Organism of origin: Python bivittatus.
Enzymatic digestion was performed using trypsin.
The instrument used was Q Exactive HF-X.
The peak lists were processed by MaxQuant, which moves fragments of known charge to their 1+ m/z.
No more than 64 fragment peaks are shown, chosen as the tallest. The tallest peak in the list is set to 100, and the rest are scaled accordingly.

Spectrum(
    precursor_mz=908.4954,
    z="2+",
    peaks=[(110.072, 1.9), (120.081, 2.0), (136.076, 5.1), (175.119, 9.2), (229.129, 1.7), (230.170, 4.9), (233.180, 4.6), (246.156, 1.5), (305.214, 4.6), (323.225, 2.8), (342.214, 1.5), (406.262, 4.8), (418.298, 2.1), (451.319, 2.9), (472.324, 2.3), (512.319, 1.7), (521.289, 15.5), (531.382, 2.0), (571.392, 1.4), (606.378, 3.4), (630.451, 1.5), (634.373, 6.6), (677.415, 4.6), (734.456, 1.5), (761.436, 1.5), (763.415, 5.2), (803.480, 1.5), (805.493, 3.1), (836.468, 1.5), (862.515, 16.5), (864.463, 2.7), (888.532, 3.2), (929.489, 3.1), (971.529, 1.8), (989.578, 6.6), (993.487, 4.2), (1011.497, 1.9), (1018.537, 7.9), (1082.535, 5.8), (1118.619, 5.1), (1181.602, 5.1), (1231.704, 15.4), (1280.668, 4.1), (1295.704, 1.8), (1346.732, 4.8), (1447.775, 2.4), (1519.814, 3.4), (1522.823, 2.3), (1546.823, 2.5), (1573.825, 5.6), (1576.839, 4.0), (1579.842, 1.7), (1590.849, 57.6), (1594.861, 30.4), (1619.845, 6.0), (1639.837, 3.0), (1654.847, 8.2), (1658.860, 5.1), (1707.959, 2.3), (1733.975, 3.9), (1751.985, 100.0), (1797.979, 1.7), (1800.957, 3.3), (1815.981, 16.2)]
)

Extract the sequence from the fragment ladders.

The precursor sits at m/z 908.4954 with charge 2+, so the neutral mass is 1814.976 Da.

Series: y; read from: C-terminus; start: water plus a proton (19.018):
y1 175.119: +156.101 = R
y2 246.156: +71.037 = A
y4 472.324: +226.168 = a gap consistent with L/I + L/I
y5 571.392: +99.068 = V
y6 734.456: +163.064 = Y
y7 805.493: +71.037 = A
y? 1295.704: +490.211 = residues not identified by this step
From the last y ion up to MH+: 520.28 = a gap that fits D + T, or E + S, after taking off the terminal +304.21 (order open)

The b-ion series, read from the N-terminus, with a start of 1.007 (one proton):
b1 406.262: +405.255 = T with the terminal +304.21
b2 521.289: +115.027 = D
b3 634.373: +113.084 = L/I
b4 763.415: +129.042 = E
b5 864.463: +101.048 = T
b6 1011.497: +147.034 = M(+15.99)
b7 1082.535: +71.038 = A

Partial sequence: [TMTpro]-TDLETM[Oxidation]AYV[226.168]AR. L = Leu or Ile.

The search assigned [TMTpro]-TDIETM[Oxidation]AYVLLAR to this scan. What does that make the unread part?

226.168 = LL (calculated 226.168)
Whole peptide: calculated 1814.977 Da, measured 1814.976.

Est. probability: 99%
Fragment assignments: 175.119 [y1] | 246.156 [y2] | 472.324 [y4] | 571.392 [y5] | 734.456 [y6] | 805.493 [y7] | 1295.704 [y11] | 406.262 [b1] | 521.289 [b2] | 634.373 [b3] | 763.415 [b4] | 864.463 [b5] | 1011.497 [b6] | 1082.535 [b7] | 229.129 [y2-17] | 342.214 [y3-17] | 888.532 [y8-64] | 989.578 [y9-64] | 1118.619 [y10-64] | 1231.704 [y11-64] | 1346.732 [y12-64] | 993.487 [b6-18] | 1018.537 [b7-64] | 1181.602 [b8-64] | 1280.668 [b9-64] | 606.378 [a3] | 836.468 [a5] | 1815.981 [precursor] | 136.076 [imm. Y] | 305.214 [cleaved tag]